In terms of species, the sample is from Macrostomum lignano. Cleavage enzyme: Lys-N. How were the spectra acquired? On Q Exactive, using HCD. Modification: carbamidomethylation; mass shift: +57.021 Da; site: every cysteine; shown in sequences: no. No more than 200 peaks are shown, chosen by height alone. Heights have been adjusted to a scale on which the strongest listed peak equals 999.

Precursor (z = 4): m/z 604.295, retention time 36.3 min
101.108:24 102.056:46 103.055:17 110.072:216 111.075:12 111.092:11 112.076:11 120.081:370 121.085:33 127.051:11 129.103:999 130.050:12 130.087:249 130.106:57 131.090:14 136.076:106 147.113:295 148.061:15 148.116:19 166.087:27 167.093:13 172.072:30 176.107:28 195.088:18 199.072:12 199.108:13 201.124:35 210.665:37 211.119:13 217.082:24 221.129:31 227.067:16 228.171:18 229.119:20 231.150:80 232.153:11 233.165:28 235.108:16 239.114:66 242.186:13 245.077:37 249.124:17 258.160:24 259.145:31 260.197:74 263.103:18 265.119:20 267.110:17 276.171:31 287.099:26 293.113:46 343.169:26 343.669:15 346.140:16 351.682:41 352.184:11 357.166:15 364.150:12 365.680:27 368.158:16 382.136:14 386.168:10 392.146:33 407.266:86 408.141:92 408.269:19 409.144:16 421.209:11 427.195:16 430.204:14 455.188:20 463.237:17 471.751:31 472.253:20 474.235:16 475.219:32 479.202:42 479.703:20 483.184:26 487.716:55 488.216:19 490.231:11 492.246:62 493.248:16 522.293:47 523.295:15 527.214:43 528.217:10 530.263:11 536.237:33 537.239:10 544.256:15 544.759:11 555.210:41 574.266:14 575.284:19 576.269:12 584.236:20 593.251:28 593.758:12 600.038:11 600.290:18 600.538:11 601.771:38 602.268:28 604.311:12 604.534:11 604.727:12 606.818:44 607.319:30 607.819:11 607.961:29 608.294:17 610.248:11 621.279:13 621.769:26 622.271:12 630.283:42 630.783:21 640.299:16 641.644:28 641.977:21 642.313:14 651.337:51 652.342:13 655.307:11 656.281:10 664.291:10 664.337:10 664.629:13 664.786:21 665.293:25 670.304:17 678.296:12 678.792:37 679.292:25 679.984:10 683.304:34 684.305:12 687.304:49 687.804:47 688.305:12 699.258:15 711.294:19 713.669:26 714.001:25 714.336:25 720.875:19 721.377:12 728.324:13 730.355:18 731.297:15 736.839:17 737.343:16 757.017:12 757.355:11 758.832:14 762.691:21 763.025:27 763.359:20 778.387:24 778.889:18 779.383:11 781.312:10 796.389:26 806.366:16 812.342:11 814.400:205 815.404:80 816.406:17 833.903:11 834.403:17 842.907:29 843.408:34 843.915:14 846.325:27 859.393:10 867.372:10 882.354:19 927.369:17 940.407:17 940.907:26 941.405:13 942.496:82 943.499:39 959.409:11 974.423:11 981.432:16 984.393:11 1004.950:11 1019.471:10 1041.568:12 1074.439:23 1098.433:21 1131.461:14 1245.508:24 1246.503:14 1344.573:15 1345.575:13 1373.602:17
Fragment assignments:
101.11,a1
102.06,Imm-E
110.07,Imm-H
111.08,Imm-H iso1
120.08,Imm-F
121.09,Imm-F iso1
129.10,y1-H2O
130.09,y1-NH3
130.11,y1-H2O iso1
131.09,y1-NH3 iso1
136.08,Imm-Y
147.11,y1
148.12,y1 iso1
172.07,internal-GN
199.07,internal-TD-H2O
201.12,internal-DL-CO
211.12,internal-TH-CO
217.08,internal-TD
221.13,internal-FT-CO
227.07,internal-ED-H2O
228.17,internal-VK
229.12,internal-DL
235.11,internal-DF-CO
239.11,internal-TH
242.19,y2-H2O
245.08,internal-ED
249.12,internal-FT
258.16,b2-H2O
259.15,b2-NH3
260.20,y2
263.10,internal-DF
265.12,internal-YE-CO
267.11,internal-HE
276.17,b2
287.10,internal-DGN
293.11,internal-YE
346.14,internal-FTD-H2O
357.17,b6-NH3^2
364.15,internal-FTD
365.68,b6^2
368.16,internal-THE
382.14,internal-HED
386.17,internal-DGNV
392.15,internal-EDF
407.27,y3
408.14,internal-YED
408.27,y3 iso1
409.14,internal-YED iso1
421.21,internal-KYE
430.20,b7^2
455.19,internal-TDTH
463.24,y7-NH3^2
471.75,y7^2
472.25,y7^2 iso1
474.24,b4-H2O
475.22,b4-NH3
479.20,b8-NH3^2
479.70,b8-NH3^2 iso1
483.18,internal-DTHE
487.72,b8^2
488.22,b8^2 iso1
492.25,b4
493.25,b4 iso1
522.29,y4
523.30,y4 iso1
536.24,internal-KYED
537.24,internal-KYED iso1
544.26,b9^2
544.76,b9^2 iso1
555.21,internal-YEDF
575.28,b5-H2O
576.27,b5-NH3
600.04,precursor-NH3^4
600.29,precursor-NH3^4 iso1
600.54,precursor-NH3^4 iso2
601.77,b10^2
602.27,b10^2 iso1
606.82,y10^2
607.32,y10^2 iso1
607.82,y10^2 iso2
607.96,y15^3
608.29,y15^3 iso1
621.28,b11-H2O^2
621.77,b11-NH3^2
622.27,b11-NH3^2 iso1
630.28,b11^2
630.78,b11^2 iso1
641.64,y16^3
641.98,y16^3 iso1
642.31,y16^3 iso2
651.34,y5
652.34,y5 iso1
664.34,y11^2
678.30,b12-H2O^2
678.79,b12-NH3^2
679.29,b12-NH3^2 iso1
679.98,y17^3
687.30,b12^2
687.80,b12^2 iso1
688.31,b12^2 iso2
713.67,y18^3
714.00,y18^3 iso1
714.34,y18^3 iso2
720.88,y12^2
721.38,y12^2 iso1
728.32,b13-NH3^2
730.36,b6
736.84,b13^2
737.34,b13^2 iso1
762.69,y19^3
763.03,y19^3 iso1
763.36,y19^3 iso2
778.39,y13^2
778.89,y13^2 iso1
796.39,y6-H2O
814.40,y6
815.40,y6 iso1
816.41,y6 iso2
833.90,y14-H2O^2
834.40,y14-NH3^2
842.91,y14^2
843.41,y14^2 iso1
843.92,y14^2 iso2
859.39,b7
942.50,y7
943.50,y7 iso1
974.42,b8
1019.47,y17^2
1041.57,y8
1373.60,b12
Proposed peptides: {"KFTDTHEDLDGNVKYEDFIK": "99%"}
Theoretical neutral mass: 2413.1438 Da
Share of listed intensity explained: 82%
Backbone bonds with an ion: 19 of 19
Measured neutral mass: 2413.151 Da
Residues the ladder does not order: none